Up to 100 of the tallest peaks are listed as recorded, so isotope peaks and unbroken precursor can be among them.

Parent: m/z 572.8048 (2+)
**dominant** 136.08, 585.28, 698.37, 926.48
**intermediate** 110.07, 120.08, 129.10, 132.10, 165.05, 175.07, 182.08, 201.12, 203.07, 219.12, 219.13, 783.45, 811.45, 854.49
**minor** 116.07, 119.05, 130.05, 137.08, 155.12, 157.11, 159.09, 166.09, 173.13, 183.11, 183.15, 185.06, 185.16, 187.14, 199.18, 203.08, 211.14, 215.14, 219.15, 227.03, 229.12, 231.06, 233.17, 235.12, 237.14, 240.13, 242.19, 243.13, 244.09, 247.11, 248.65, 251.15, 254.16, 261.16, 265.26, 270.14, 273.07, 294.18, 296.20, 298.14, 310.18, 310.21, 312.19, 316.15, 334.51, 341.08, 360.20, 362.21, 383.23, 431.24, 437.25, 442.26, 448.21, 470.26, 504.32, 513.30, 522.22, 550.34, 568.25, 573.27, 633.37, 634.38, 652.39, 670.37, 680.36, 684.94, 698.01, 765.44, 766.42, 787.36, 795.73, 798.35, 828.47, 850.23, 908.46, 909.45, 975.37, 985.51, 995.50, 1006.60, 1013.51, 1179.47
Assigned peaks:
| m/z | ion |
|---|---|
| 132.10 | y1 |
| 219.13 | y2 |
| 254.16 | b2 |
| 470.26 | b4 |
| 585.28 | b5 |
| 698.37 | b6 |
| 811.45 | b7 |
| 926.48 | b8 |
| 1013.51 | b9 |
| 201.12 | y2-H2O |
| 316.15 | y3-H2O |
| 237.14 | b2-NH3 |
| 568.25 | b5-NH3 |
| 680.36 | b6-H2O |
| 908.46 | b8-H2O |
| 909.45 | b8-NH3 |
| 995.50 | b9-H2O |
| 442.26 | a4 |
| 670.37 | a6 |
| 783.45 | a7 |
| 985.51 | a9 |
| 175.07 | int DS-CO |
| 185.06 | int DS-H2O |
| 203.07 | int DS |
| 229.12 | int ID |
Call: RPCIDLIDSL
Probability correct: 0.99
Other candidates: -
Mods: none
Calculated monoisotopic mass: 1143.5958 Da
Precursor mass error: -0.7 ppm
Bonds covered: 7 of 9
Observed mass: 1143.595 Da

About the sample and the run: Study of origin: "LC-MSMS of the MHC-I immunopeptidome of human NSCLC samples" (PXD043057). Source species: Homo sapiens. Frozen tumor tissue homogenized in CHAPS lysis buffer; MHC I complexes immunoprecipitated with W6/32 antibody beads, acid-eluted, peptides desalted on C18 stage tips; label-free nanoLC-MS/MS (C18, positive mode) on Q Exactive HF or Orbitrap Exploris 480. Experimental condition: material: lung tumor tissue; clinical group: non-small cell lung carcinoma; extract: MHC class I immunoprecipitation (W6/32), eluted peptides. Protease treatment was omitted before the peptides were measured.